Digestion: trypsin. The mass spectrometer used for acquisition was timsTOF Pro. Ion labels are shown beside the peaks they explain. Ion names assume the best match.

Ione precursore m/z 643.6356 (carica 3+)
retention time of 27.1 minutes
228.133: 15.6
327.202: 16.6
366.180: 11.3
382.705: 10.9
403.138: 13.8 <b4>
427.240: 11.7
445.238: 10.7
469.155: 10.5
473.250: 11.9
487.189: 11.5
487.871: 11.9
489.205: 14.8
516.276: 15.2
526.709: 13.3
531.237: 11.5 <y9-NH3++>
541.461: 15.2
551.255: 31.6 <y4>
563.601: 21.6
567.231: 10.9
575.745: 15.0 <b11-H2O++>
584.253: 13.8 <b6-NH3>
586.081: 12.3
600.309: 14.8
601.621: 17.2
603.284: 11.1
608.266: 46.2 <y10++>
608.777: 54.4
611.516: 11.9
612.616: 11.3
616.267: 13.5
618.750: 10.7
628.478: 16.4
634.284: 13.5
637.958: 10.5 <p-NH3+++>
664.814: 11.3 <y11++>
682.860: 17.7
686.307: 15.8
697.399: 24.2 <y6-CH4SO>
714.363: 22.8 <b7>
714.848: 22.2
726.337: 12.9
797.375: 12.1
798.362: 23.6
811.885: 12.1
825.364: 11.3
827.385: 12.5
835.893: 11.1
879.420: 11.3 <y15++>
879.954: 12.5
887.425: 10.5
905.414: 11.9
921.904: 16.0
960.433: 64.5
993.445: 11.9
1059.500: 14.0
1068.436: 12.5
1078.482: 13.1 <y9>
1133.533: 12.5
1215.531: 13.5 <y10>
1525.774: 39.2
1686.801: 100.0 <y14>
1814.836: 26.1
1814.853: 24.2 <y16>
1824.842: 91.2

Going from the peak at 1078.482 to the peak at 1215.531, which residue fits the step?
Difference 137.049, in line with histidine (H) (residue mass 137.059).

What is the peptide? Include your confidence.
NGAC[Carbamidomethyl]VVIHSDDPIM[Oxidation]TQR
How sure: confident, 99%
Competing matches: none in contention

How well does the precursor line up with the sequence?
m/z (calc) = 643.6366; error = -1.6 ppm.